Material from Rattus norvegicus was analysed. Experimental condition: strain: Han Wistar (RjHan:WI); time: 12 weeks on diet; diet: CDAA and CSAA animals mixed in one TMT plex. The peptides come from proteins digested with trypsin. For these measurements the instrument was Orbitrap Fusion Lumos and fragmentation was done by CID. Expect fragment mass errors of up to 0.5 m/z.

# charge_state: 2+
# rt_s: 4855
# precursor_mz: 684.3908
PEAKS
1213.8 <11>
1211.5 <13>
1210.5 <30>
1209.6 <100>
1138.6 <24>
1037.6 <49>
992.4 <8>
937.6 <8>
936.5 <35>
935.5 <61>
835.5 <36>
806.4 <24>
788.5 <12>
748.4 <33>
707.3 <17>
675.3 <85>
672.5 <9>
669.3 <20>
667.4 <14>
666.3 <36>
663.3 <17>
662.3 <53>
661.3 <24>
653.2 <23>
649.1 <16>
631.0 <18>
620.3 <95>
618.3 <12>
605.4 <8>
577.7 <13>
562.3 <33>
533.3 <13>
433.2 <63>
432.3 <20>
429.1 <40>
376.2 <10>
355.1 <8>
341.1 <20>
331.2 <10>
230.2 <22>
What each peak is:
b1 331.2
y1 376.2
b2 432.3
y2 433.2
b3 533.3
y3 562.3
b4 620.3
y4 661.3
prec-H2O²⁺ 675.3
b5 707.3
y5 748.4
b6-H2O 788.5
b6 806.4
y6 835.5
b7 935.5
y7 936.5
y7 iso1 937.6
b8 992.4
y8 1037.6
Best hit: [TMT6plex]-TTTSSVEGK[TMT6plex]
Confidence: 99%
PTMs: a TMT 6/10/11-plex tag on the N-terminus and a TMT 6/10/11-plex tag on K9; Formula: C52[13C]8H104N12[15N]2O21; Monoisotopic mass: 1366.7710 Da; Backbone bonds with an ion: 8 of 8; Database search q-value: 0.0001; From protein: Dihydrofolate reductase (Dhfr, Q920D2); Residues: 39-47; Precursor neutral mass: 1366.767 Da; Peptide ends: one end was not made by the enzyme; Order not fixed by the main ion series: none